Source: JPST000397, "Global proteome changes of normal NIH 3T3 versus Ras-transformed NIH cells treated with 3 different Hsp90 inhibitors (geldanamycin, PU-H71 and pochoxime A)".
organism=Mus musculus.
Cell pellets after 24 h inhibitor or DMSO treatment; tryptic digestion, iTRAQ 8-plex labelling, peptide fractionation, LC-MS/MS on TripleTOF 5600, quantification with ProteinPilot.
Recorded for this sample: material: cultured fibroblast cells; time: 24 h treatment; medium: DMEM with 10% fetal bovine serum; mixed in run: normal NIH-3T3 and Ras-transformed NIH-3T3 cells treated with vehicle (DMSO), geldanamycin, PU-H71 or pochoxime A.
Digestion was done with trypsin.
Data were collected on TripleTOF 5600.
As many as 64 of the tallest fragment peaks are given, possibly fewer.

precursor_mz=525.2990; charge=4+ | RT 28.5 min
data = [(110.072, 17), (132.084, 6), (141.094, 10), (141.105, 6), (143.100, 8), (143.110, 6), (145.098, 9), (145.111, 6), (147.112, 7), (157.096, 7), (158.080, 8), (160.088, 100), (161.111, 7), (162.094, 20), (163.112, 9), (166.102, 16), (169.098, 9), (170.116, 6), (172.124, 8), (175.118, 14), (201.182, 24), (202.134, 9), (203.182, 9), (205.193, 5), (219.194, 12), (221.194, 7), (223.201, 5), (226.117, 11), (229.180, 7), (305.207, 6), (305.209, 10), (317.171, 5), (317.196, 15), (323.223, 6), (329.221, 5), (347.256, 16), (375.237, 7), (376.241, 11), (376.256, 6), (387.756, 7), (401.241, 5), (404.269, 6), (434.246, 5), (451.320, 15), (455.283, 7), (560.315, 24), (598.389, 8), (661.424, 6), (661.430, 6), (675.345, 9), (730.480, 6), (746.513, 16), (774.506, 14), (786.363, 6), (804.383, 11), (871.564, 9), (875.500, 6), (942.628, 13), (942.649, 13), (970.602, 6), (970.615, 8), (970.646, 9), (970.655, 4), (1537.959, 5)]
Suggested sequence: [iTRAQ8plex]-RVTIPVPAGVEDGQTVR
P(correct): 0.99
PTMs: an iTRAQ 8-plex tag on the N-terminus
Calculated mass: 2097.1849 Da
Precursor error: -8.6 ppm
Bonds covered: 9 of 16
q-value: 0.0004
Peak annotations: y1 at 175.118, y3 at 375.237, b4 2+ at 387.756, y5 at 560.315, b3 at 661.430, y6 at 675.345, a4 at 746.513, b4 at 774.506, y7-H2O at 786.363, y7 at 804.383, b5 at 871.564, b6 at 970.646